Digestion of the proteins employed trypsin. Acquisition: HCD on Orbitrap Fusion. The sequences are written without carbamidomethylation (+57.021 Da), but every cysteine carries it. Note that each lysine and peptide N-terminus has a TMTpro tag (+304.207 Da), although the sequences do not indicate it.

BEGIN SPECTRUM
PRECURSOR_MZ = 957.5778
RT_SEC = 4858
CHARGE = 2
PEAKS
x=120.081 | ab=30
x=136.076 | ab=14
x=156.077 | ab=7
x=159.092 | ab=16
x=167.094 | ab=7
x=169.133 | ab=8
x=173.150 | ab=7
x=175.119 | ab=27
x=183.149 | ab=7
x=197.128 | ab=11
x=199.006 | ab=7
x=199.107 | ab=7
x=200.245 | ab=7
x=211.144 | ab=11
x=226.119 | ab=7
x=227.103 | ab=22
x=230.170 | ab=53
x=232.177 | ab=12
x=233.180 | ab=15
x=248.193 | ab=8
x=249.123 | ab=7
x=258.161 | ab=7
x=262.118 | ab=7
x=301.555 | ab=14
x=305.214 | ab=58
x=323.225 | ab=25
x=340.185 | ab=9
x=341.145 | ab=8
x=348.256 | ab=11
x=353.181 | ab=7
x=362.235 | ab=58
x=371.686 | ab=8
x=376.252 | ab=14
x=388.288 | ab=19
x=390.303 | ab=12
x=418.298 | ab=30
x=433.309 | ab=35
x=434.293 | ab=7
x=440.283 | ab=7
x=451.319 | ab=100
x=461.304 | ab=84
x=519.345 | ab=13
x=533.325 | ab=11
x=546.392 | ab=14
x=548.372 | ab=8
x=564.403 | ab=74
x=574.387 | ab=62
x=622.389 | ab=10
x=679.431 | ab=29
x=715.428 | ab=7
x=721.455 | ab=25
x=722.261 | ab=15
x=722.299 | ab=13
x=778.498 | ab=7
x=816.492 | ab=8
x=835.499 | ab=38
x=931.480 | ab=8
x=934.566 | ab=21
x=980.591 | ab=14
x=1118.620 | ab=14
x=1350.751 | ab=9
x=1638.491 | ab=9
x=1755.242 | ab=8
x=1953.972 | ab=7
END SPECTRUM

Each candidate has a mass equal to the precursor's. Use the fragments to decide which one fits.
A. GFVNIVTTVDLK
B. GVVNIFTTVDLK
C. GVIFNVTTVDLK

GVIFNVTTVDLK, listed as C. The b and y ions that match come to 9 for A, 9 for B and 12 for C.

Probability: 99%
Labelled peaks: y1 +K 451.319, y2 +L 564.403, y3 +D 679.431, y4 +V 778.498, y6 +TT 980.591, b1 +G 362.235, b2 +V 461.304, b3 +I 574.387, b4 +F 721.455, b5 +N 835.499, b6 +V 934.566, b10 1350.751, y1-17 434.293, a2 433.309, a3 546.392, int FN 262.118, Imm-F 120.081, intact tag 305.214